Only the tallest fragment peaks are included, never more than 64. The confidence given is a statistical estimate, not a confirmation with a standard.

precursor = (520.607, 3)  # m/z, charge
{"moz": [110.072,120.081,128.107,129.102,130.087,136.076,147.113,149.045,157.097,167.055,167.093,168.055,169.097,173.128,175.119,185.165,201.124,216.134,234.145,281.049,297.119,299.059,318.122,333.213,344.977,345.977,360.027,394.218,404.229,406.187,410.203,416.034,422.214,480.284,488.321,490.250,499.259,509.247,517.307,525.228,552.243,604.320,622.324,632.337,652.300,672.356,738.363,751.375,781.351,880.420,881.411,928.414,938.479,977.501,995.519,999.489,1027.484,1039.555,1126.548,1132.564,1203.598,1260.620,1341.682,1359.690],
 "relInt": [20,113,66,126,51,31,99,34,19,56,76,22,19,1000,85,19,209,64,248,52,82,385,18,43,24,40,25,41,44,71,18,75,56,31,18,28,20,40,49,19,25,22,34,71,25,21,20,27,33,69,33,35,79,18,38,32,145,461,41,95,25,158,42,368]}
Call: SIVGAH(+57.02)SIEEFVSK
Reliability: strong
Mods: carbamidomethylation on H6
Elemental formula: C69H110N18O23
Calculated mass: 1558.7991 Da
Explained intensity: 54%
Bonds covered: 10 of 13
Order not shown by the fragments: S1-I2, S7-I8
Matched peaks:
y1	147.113
y2	234.145
y3	333.213
y4	480.284
y6	738.363
y8	938.479
y9	1132.564
y10	1203.598
y11	1260.620
y12	1359.690
b2	201.124
b6	622.324
y1-H2O	129.102
y1-NH3	130.087
y2-H2O	216.134
y12-H2O	1341.682
b6-H2O	604.320
a2	173.128
int. VG	157.097
int. VGAH(+57.02)	422.214
imm H	110.072
imm F	120.081

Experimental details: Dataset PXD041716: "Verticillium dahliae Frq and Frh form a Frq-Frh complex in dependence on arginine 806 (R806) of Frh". Species: Verticillium dahliae JR2. Mycelia grown 2 days in simulated xylem medium in light; GFP-trap pull-down; chloroform-methanol extraction; trypsin digestion with RapiGest; StageTip cleanup; LC-MS/MS on Q Exactive HF (HCD); MaxQuant/Perseus label-free analysis. Sample details: strain: JR2; material: mycelium; medium: simulated xylem medium; time: 2 days; extract: GFP pull-down eluate. Protein digestion was performed with trypsin. What were the spectra measured on? Q Exactive HF. Charge deconvolution was applied to those fragments whose charge was readable.